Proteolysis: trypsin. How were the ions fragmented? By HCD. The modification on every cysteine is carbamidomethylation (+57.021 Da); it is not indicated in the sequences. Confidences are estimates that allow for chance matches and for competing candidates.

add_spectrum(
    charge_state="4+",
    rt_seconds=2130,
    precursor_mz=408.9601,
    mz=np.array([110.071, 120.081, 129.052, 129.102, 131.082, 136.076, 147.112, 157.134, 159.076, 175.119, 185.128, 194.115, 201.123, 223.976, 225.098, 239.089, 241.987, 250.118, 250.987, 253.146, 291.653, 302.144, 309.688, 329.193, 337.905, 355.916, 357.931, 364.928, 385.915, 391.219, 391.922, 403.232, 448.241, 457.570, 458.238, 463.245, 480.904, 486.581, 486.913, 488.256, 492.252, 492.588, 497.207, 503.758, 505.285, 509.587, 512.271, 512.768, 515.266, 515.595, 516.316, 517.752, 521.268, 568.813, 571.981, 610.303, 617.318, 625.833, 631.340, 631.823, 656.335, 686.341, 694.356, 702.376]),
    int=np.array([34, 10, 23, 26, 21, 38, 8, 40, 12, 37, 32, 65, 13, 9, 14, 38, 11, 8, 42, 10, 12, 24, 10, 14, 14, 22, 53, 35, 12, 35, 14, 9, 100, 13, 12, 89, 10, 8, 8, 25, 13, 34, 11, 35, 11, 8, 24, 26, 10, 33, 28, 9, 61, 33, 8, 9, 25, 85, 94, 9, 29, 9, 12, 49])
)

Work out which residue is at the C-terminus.
Arginine (R)

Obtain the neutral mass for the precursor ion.
Multiplying (m/z − 1.00728) by 4 gives a neutral mass of 1631.811 Da.

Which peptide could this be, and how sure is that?
1. ASSHNLQNYISSRR, 99%

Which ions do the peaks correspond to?
175.12	y1
505.29	y4
253.15	y4^2+
309.69	y5^2+
391.22	y6^2+
448.24	y7^2+
512.27	y8^2+
568.81	y9^2+
625.83	y10^2+
694.36	y11^2+
463.25	y11^3+
492.25	y12^3+
521.27	y13^3+
159.08	b2
497.21	b5
486.91	b13^3+
488.26	y4-NH3
503.76	y8-NH3^2+
617.32	y10-NH3^2+
131.08	a2
201.12	IS internal
225.10	SH internal
110.07	H immonium
136.08	Y immonium
512.77	y8^2+ isotope